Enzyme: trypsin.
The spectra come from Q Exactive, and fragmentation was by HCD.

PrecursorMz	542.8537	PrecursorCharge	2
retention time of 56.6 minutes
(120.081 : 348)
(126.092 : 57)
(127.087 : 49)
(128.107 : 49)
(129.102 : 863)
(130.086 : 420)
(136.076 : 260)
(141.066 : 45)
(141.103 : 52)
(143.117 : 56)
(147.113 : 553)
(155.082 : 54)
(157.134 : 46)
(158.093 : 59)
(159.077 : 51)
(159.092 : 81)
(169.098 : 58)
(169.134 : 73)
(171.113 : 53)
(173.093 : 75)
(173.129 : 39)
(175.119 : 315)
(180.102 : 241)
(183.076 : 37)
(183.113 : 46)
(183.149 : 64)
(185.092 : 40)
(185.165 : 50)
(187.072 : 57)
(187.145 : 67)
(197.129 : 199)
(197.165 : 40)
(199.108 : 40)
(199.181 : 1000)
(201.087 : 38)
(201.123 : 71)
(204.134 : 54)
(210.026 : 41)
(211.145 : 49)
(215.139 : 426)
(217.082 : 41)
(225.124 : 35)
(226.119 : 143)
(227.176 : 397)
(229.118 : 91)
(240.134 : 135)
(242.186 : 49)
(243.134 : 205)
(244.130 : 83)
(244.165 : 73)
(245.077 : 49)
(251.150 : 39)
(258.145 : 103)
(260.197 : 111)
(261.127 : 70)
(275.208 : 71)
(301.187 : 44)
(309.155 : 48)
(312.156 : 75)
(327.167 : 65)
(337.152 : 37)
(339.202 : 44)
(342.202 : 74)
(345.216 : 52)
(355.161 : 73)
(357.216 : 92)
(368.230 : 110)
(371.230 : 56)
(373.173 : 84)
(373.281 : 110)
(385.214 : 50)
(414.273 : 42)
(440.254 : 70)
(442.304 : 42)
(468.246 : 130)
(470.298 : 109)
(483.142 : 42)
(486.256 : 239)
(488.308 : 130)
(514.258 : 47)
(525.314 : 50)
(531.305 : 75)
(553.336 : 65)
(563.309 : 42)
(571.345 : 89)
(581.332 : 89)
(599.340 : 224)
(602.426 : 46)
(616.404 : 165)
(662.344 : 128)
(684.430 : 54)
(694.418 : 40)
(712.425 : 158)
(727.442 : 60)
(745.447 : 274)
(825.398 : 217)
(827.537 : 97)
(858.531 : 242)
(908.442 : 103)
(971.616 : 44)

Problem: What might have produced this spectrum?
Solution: {"LLIEKDLIK": "99%"}

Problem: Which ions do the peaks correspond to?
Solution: {"y1-H2O": 129.102, "y1-NH3": 130.086, "y1": 147.113, "a2": 199.181, "b2": 227.176, "y2-H2O": 242.186, "y2": 260.197, "int. DLI": 342.202, "int. EKD-H2O": 355.161, "int. KDL": 357.216, "int. IEK": 371.230, "int. EKD": 373.173, "y3": 373.281, "y4-H2O": 470.298, "int. IEKD": 486.256, "y4": 488.308, "y5": 616.404, "a6": 684.430, "b6-H2O": 694.418, "b6": 712.425, "y6-H2O": 727.442, "y6": 745.447, "y7": 858.531, "y8": 971.616}

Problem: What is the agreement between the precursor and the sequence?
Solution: With a calculated m/z of 542.8524, the error comes to +2.3 ppm.

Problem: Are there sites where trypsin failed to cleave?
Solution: 1, located after K5.

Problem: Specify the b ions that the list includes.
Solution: b2 and b6.